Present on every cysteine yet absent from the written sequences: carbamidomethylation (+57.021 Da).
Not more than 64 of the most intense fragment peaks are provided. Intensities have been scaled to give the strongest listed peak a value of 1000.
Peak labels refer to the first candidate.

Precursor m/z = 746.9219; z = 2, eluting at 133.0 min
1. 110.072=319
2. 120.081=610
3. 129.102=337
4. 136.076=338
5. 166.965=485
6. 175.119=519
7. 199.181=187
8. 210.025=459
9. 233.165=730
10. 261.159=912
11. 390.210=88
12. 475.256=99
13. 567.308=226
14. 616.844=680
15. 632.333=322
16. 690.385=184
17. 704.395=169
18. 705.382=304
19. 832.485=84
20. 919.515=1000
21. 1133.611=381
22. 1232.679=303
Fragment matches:
mz,ion
175.119,y1 +R
704.395,y6
832.485,y7 +K
919.515,y8 +S
1133.611,y10 +DV
567.308,y10++
1232.679,y11 +V
616.844,y11++
690.385,y12++ +F
261.159,b2 +LF
475.256,b4 +VD
233.165,a2
120.081,F immonium
Sequence: LFVDVSKETVTVR, very strong
Formula: C67H113N17O21; Mass error: -0.3 ppm; Bond coverage: 8 of 12; Source protein: Gluconate 2-dehydrogenase flavoprotein subunit (PP_3383, Q88HH5); Order not fixed by the main ion series: E8-V12

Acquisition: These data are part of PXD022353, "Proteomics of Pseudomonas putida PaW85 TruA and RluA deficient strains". Organism: Pseudomonas putida KT2440. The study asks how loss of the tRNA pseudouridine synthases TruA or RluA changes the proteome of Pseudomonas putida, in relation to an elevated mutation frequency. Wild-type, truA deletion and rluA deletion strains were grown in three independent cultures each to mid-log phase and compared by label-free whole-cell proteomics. Sample details: strain: PaW85 (KT2440 isogenic); material: whole cells; genotype: truA deletion; medium: M9 glucose + casamino acids; time: mid-log phase. Cleaved with trypsin. Instrument used: LTQ Orbitrap XL.